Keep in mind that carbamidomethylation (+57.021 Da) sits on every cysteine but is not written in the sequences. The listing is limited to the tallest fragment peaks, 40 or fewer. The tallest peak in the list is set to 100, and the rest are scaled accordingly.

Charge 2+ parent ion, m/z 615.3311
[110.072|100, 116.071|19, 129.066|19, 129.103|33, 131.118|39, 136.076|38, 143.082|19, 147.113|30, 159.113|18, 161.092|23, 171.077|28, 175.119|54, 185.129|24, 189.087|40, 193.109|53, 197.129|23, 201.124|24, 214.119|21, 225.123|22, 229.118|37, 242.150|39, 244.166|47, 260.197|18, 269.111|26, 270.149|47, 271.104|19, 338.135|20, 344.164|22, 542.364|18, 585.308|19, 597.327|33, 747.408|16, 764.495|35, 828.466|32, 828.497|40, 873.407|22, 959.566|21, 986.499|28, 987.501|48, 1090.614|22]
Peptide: STVNPVM(ox)LQPK [probable, 90%]
PTMs: oxidation on M7 | Theoretical neutral mass: 1228.6486 Da | Precursor mass error: -0.7 ppm | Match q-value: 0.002 | Precursor neutral mass: 1228.648 Da | Residues the ladder does not order: S1-T2, V3-N4, P5-Q9
Peak assignments:
ion	m/z
y1	147.113
y2	244.166
y7	828.466
b2	189.087
b9	986.499
y1-H2O	129.103
b2-H2O	171.077
b3-H2O	270.149
a2	161.092
internal-PVM(ox)	344.164
internal-PVM(ox)LQ	585.308

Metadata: Species listed for the study: Spodoptera frugiperda and Trichoplusia ni. Recorded for this sample: strain: Sf21; material: cells; extract: tryptic peptides, high pH reversed-phase prefractionated; method: MaxQuant Andromeda peak list, HCD FTMS. Protease: trypsin. Where isotope peaks gave a fragment's charge, it was converted to its singly charged m/z.